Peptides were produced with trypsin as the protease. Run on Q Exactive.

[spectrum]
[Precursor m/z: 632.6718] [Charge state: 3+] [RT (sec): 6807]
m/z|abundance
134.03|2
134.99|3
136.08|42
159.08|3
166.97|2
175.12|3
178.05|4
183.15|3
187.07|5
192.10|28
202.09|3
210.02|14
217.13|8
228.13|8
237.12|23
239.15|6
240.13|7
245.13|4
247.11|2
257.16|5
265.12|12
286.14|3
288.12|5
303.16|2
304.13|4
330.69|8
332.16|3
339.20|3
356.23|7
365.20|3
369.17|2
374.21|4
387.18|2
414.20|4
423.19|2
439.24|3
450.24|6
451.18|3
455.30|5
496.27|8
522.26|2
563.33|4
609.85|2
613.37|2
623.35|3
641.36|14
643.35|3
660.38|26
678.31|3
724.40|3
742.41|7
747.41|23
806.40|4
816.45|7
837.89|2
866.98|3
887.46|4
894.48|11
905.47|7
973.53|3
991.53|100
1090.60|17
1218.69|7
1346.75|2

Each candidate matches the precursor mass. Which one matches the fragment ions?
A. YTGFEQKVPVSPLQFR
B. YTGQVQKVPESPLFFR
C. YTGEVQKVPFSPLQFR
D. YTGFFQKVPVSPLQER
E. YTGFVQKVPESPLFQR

Result: C, YTGEVQKVPFSPLQFR. Totals of matched b and y ions: 10 for A, 4 for B, 21 for C, 5 for D and 11 for E.

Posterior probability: 99%
Fragment ions: 175.12 -> y1, 450.24 -> y3, 563.33 -> y4, 660.38 -> y5, 330.69 -> y5++, 747.41 -> y6, 374.21 -> y6++, 894.48 -> y7, 991.53 -> y8, 496.27 -> y8++, 1090.60 -> y9, 1218.69 -> y10, 609.85 -> y10++, 1346.75 -> y11, 816.45 -> y14++, 866.98 -> y15++, 265.12 -> b2, 451.18 -> b4, 678.31 -> b6, 806.40 -> b7, 905.47 -> b8, 643.35 -> y5-NH3, 365.20 -> y6-H2O++, 973.53 -> y8-H2O, 247.11 -> b2-H2O, 304.13 -> b3-H2O, 887.46 -> b8-H2O, 237.12 -> a2, 423.19 -> a4, 159.08 -> internal TG, 187.07 -> internal GE, 217.13 -> internal PF-CO, 228.13 -> internal VQ, 245.13 -> internal PF, 257.16 -> internal QK, 286.14 -> internal GEV, 288.12 -> internal TGE, 332.16 -> internal PFS, 339.20 -> internal PLQ, 356.23 -> internal VQK, 387.18 -> internal TGEV, 414.20 -> internal GEVQ, 455.30 -> internal VQKV, 136.08 -> imm(Y)